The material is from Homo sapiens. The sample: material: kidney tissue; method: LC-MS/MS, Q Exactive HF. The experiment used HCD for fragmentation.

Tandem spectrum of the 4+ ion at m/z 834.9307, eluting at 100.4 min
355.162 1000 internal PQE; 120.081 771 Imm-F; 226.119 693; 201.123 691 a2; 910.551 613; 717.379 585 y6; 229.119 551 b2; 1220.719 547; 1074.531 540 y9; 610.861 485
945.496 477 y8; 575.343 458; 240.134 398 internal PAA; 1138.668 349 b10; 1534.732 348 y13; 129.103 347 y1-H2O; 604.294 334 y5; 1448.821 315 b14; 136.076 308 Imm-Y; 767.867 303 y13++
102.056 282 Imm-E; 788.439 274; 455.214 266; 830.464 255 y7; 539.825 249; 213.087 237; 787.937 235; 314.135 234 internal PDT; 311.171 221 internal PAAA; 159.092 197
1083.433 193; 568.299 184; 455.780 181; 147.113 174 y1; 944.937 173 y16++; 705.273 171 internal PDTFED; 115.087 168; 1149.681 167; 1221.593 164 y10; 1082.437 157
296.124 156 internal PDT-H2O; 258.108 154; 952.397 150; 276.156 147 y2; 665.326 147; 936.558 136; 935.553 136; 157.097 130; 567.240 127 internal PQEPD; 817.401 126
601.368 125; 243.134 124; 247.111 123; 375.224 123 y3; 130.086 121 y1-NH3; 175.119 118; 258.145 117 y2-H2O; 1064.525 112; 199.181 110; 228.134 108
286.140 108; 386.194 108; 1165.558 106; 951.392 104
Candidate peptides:
1. VEPGYLRPLIPAAAPQEPDTFEDIINDVEK	90%
Mods: none; Chemical formula: C151H234N36O49; Calculated monoisotopic mass: 3335.6925 Da; Mass error: +0.3 ppm; Share of listed intensity explained: 56%; Bonds covered: 13 of 29; From protein: Aromatic-L-amino-acid decarboxylase (DDC, P20711); Residues: 33-62; Protein's organism: Homo sapiens; Neutral mass: 3335.694 Da; Residues whose order the peaks leave open: V1-E2, P3-I10, P11-A14, P15-E17, P18-T20, N26-D27